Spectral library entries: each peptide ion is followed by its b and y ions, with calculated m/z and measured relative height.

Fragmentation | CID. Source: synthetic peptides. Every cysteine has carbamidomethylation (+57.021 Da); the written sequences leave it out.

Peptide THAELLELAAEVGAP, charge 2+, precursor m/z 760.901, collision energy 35
343.198 30 [y4+]; 472.240 20 [y5+]; 489.766 10 [b9++];
525.285 30 [b10++]; 543.277 30 [y6+]; 552.278 10 [b5+];
589.806 80 [b11++]; 614.314 30 [y7+]; 639.340 190 [b12++];
665.362 50 [b6+]; 667.851 579 [b13++]; 703.370 999 [b14++];
710.378 40 [y14++]; 727.398 40 [y8+]; 794.404 50 [b7+];
856.441 10 [y9+]; 907.488 70 [b8+]; 969.525 10 [y10+];
978.525 100 [b9+]; 1049.563 70 [b10+]; 1178.605 90 [b11+];
1277.674 90 [b12+]; 1334.695 50 [b13+]; 1405.732 130 [b14+]

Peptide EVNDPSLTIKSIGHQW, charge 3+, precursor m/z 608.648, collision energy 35
428.227 20 [y7++]; 484.769 20 [y8++]; 527.236 110 [y4+];
535.293 40 [y9++]; 591.835 60 [y10++]; 592.812 20 [b11++];
635.351 30 [y11++]; 640.320 60 [y5+]; 683.878 999 [y12++];
727.352 40 [y6+]; 741.391 150 [y13++]; 798.412 110 [y14++]

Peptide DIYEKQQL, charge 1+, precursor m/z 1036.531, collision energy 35
388.219 30 [y3+]; 392.182 100 [b3+]; 516.314 240 [y4+];
521.224 340 [b4+]; 645.357 160 [y5+]; 649.319 160 [b5+];
777.378 999 [b6+]; 808.420 310 [y6+]; 905.436 739 [b7+];
921.504 200 [y7+]

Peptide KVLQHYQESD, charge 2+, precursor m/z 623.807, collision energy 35
221.077 60 [y2+]; 228.171 20 [b2+]; 341.255 80 [b3+];
350.119 50 [y3+]; 385.221 20 [b6++]; 449.251 130 [b7++];
453.683 30 [y7++]; 469.313 70 [b4+]; 478.178 110 [y4+];
510.225 10 [y8++]; 513.772 999 [b8++]; 557.288 699 [b9++];
559.759 70 [y9++]; 606.372 679 [b5+]; 641.241 120 [y5+];
769.436 370 [b6+]; 778.300 400 [y6+]; 897.494 410 [b7+];
906.359 90 [y7+]; 1019.443 190 [y8+]; 1026.537 120 [b8+];
1118.511 120 [y9+]

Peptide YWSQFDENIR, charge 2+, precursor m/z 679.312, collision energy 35
288.203 20 [y2+]; 323.661 30 [y5++]; 350.150 350 [b2+];
402.246 50 [y3+]; 437.182 50 [b3+]; 504.741 20 [y8++];
531.289 80 [y4+]; 565.241 40 [b4+]; 597.781 80 [y9++];
646.315 180 [y5+]; 712.309 50 [b5+]; 793.384 280 [y6+];
827.336 30 [b6+]; 921.442 130 [y7+]; 956.378 20 [b7+];
1008.474 999 [y8+]; 1183.505 30 [b9+]

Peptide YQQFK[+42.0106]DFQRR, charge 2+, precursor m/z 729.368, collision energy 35
292.129 160 [b2+]; 331.220 30 [y2+]; 369.184 30 [b5++];
420.188 110 [b3+]; 426.698 60 [b6++]; 446.243 50 [y6++];
459.279 30 [y3+]; 500.232 40 [b7++]; 519.778 90 [y7++];
564.261 100 [b8++]; 567.256 80 [b4+]; 583.807 380 [y8++];
606.347 999 [y4+]; 642.312 30 [b9++]; 647.836 50 [y9++];
721.374 589 [y5+]; 737.362 90 [b5+]; 852.389 360 [b6+];
891.480 30 [y6+]; 999.457 50 [b7+]; 1038.548 20 [y7+];
1127.516 20 [b8+]; 1283.617 280 [b9+]

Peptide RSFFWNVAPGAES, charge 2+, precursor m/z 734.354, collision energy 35
460.204 639 [y5+]; 531.241 260 [y6+]; 538.277 30 [b4+];
581.793 20 [b10++]; 617.312 110 [b11++]; 630.309 30 [y7+];
681.833 250 [b12++]; 724.357 50 [b5+]; 838.399 30 [b6+];
930.432 20 [y9+]; 937.468 360 [b7+]; 1008.505 999 [b8+];
1233.616 50 [b11+]

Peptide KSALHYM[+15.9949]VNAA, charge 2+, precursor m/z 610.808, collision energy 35
275.135 20 [y3+]; 374.203 20 [y4+]; 400.255 40 [b4+];
424.210 20 [b7++]; 473.744 50 [b8++]; 521.239 60 [y5+];
530.766 360 [b9++]; 537.314 130 [b5+]; 566.284 999 [b10++];
684.302 60 [y6+]; 700.378 70 [b6+]; 821.361 80 [y7+];
847.413 60 [b7+]; 934.445 20 [y8+]; 946.482 100 [b8+];
1005.482 10 [y9+]; 1060.524 10 [b9+]; 1092.514 40 [y10+]

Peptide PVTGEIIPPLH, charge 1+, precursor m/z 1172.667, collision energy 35
366.214 30 [y3+]; 463.266 999 [y4+]; 484.240 40 [b5+];
576.350 60 [y5+]; 597.324 110 [b6+]; 710.408 260 [b7+];
807.461 70 [b8+]; 818.477 10 [y7+]; 875.499 20 [y8+];
904.514 30 [b9+]; 976.546 40 [y9+]; 1017.598 360 [b10+];
1075.615 20 [y10+]

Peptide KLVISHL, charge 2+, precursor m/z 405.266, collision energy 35
132.102 30 [y1+]; 242.186 120 [b2+]; 269.161 110 [y2+];
339.719 669 [b6++]; 341.255 100 [b3+]; 356.193 200 [y3+];
454.339 90 [b4+]; 469.277 290 [y4+]; 541.371 100 [b5+];
568.345 939 [y5+]; 678.430 180 [b6+]; 681.429 999 [y6+]

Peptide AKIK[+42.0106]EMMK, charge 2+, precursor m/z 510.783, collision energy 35
147.113 40 [y1+]; 200.139 200 [b2+]; 242.168 20 [b4++];
269.622 110 [y4++]; 278.153 70 [y2+]; 313.223 120 [b3+];
354.675 10 [y5++]; 372.210 20 [b6++]; 409.194 180 [y3+];
411.217 60 [y6++]; 437.730 20 [b7++]; 475.264 210 [y7++];
483.329 130 [b4+]; 538.236 140 [y4+]; 612.372 130 [b5+];
708.342 549 [y5+]; 743.412 190 [b6+]; 821.426 999 [y6+];
874.453 300 [b7+]